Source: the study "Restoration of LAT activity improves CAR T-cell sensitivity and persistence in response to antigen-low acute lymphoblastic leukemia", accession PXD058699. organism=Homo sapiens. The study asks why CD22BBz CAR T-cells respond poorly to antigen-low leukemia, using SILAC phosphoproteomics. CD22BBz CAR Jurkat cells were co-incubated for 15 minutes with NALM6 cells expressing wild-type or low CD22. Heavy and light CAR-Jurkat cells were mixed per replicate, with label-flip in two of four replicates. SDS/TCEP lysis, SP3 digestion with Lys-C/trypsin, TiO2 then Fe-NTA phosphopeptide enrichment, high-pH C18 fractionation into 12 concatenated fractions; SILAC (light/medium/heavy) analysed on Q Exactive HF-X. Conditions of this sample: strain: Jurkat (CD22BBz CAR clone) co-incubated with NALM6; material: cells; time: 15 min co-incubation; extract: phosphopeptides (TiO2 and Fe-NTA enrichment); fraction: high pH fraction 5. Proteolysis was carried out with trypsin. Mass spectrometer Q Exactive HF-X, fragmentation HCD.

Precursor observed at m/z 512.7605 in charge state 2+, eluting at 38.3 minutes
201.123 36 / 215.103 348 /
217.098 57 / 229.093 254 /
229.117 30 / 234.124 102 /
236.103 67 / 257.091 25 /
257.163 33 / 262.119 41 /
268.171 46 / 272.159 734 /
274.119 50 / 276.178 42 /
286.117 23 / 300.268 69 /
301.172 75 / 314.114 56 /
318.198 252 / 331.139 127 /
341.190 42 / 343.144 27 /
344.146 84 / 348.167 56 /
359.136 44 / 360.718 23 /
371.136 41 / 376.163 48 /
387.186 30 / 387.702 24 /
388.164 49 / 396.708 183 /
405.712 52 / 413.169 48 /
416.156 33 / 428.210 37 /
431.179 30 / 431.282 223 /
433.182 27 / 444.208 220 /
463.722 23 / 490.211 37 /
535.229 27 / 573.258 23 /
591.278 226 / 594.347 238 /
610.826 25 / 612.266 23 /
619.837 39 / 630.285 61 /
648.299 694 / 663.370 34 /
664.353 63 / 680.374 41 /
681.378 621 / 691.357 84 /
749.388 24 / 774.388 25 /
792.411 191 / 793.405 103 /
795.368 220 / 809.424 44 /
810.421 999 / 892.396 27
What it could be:
#1 DVESYIHR[Label:13C(6)] (prob. 99%)
Modified residues: a heavy SILAC label on R8; Matched intensity: 46%; Backbone bonds with an ion: 5 of 7; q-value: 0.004; Precursor neutral mass: 1023.506 Da; Residues the ladder does not order: D1-V2, H7-R8
Interpreted peaks:
201.123 36 (internal VE-CO) / 215.103 348 (b2) /
217.098 57 (?) / 229.093 254 (?) /
229.117 30 (internal VE) / 234.124 102 (?) /
236.103 67 (?) / 257.091 25 (?) /
257.163 33 (?) / 262.119 41 (?) /
268.171 46 (?) / 272.159 734 (?) /
274.119 50 (?) / 276.178 42 (?) /
286.117 23 (?) / 300.268 69 (?) /
301.172 75 (y2-NH3) / 314.114 56 (?) /
318.198 252 (y2) / 331.139 127 (?) /
341.190 42 (y5(2+)) / 343.144 27 (?) /
344.146 84 (b3) / 348.167 56 (?) /
359.136 44 (?) / 360.718 23 (?) /
371.136 41 (?) / 376.163 48 (?) /
387.186 30 (?) / 387.702 24 (?) /
388.164 49 (?) / 396.708 183 (y6-H2O(2+)) /
405.712 52 (y6(2+)) / 413.169 48 (b4-H2O) /
416.156 33 (?) / 428.210 37 (?) /
431.179 30 (b4) / 431.282 223 (y3) /
433.182 27 (?) / 444.208 220 (?) /
463.722 23 (?) / 490.211 37 (?) /
535.229 27 (?) / 573.258 23 (?) /
591.278 226 (?) / 594.347 238 (y4) /
610.826 25 (?) / 612.266 23 (?) /
619.837 39 (?) / 630.285 61 (?) /
648.299 694 (?) / 663.370 34 (y5-H2O) /
664.353 63 (y5-NH3) / 680.374 41 (?) /
681.378 621 (y5) / 691.357 84 (?) /
749.388 24 (?) / 774.388 25 (?) /
792.411 191 (y6-H2O) / 793.405 103 (?) /
795.368 220 (?) / 809.424 44 (?) /
810.421 999 (y6) / 892.396 27 (?)